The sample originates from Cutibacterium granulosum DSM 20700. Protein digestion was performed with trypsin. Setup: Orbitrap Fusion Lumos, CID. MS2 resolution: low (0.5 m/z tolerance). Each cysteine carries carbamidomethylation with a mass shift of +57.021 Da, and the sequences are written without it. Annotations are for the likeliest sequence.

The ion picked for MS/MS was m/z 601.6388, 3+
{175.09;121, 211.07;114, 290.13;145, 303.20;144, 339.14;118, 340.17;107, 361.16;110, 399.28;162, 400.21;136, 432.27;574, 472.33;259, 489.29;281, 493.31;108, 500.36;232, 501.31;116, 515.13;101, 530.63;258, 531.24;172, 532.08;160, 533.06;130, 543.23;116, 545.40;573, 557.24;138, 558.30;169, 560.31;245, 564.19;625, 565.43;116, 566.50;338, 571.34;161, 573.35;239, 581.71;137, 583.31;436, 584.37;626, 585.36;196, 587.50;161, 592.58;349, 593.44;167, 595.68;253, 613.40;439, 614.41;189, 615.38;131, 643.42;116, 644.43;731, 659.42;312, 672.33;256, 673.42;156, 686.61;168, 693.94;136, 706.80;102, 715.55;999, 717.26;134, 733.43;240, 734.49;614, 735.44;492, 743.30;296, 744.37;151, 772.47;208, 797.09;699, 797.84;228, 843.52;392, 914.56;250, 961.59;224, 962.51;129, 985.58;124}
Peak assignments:
| m/z | ion |
|---|---|
| 175.09 | y1+ +R |
| 399.28 | y3+ +SH |
| 500.36 | y4+ +T |
| 672.33 | y6+ +AT |
| 743.30 | y7+ +A |
| 715.55 | y15++ |
| 797.09 | y16++ +Y |
| 564.19 | y17+++ +P |
| 211.07 | b2+ +LP |
| 961.59 | b10+ |
| 566.50 | b12++ +VA |
| 571.34 | b6-H2O+ |
| 643.42 | y13++ or b14-H2O++ |
| 744.37 | y7+ isotope |
| 962.51 | b10+ isotope |
What it could be: {"LPYGSADVTGVAATTSHR": "99%"}
Modifications: none; Error: -0.7 ppm; Explained intensity: 28%; Protein: Uncharacterized protein (H641_03003, U1FE55); Protein positions: 250-267; Order taken from the database: G4-G10, A13-T14, S16-H17